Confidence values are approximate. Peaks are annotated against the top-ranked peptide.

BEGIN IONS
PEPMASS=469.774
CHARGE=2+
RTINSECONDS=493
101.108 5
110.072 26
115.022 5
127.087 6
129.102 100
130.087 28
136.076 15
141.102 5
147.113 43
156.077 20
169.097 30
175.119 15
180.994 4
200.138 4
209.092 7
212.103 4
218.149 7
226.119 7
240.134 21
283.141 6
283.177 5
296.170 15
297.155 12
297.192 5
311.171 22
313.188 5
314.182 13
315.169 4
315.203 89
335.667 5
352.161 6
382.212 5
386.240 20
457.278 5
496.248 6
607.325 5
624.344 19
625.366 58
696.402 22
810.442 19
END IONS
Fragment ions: 101.108 (a1) | 129.102 (y1-H2O) | 130.087 (y1-NH3) | 141.102 (internal-AP-CO) | 147.113 (y1) | 169.097 (internal-AP) | 200.138 (y2-H2O) | 218.149 (y2) | 226.119 (b2-NH3) | 240.134 (internal-APA) | 283.141 (internal-NAP) | 296.170 (b3-H2O) | 297.155 (b3-NH3) | 297.192 (y3-H2O) | 311.171 (internal-APAA) | 313.188 (y7++) | 314.182 (b3) | 315.203 (y3) | 386.240 (y4) | 457.278 (y5) | 607.325 (b7-NH3) | 624.344 (b7) | 625.366 (y7) | 696.402 (y8) | 810.442 (y9)
Assignment: KNAPAAAPAK (prob. 0.99)
Modified residues: none
Monoisotopic mass: 937.5345 Da
Matched intensity: 81%
Backbone bonds with an ion: 8 of 9
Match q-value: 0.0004
Measured neutral mass: 937.533 Da
Residues the ladder does not order: P4-A5

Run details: Digestion: trypsin. Instrument and fragmentation method: Q Exactive HF, HCD.